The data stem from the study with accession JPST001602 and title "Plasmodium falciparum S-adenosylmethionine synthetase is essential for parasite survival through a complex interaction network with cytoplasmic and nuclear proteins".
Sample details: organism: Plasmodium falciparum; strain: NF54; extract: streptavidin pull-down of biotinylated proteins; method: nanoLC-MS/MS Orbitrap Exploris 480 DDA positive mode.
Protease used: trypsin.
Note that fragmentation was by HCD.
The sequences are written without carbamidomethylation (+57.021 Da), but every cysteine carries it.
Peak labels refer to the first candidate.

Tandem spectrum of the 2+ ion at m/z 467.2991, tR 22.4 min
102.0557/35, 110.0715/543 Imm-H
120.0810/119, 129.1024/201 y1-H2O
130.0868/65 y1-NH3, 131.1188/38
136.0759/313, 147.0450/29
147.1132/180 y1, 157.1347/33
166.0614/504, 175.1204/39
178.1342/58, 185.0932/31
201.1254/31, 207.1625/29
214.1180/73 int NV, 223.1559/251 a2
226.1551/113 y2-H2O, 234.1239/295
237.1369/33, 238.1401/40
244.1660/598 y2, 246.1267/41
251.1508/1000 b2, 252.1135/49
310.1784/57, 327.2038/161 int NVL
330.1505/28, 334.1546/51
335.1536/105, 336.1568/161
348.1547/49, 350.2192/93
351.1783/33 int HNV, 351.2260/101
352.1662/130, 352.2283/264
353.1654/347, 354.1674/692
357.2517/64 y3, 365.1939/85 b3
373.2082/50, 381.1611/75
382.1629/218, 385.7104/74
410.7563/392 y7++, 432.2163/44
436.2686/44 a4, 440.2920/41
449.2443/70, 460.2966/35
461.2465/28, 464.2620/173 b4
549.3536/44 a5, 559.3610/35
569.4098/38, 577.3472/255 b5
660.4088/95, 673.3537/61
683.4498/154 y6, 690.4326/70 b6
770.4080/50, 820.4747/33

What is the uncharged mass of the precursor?
932.584 Da, from (m/z − 1.00728) × 2.

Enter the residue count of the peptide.
Residue count: 8.

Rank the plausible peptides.
IHNVLLPK
Assignment confidence: almost certain

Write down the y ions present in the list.
y1, y2, y3, y6 and y7.

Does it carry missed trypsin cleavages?
No.

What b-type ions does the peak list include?
b2, b3, b4, b5 and b6.

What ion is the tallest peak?
m/z 251.1508 is labelled b2, which refers to the first 2 residues (IH), charge 1+.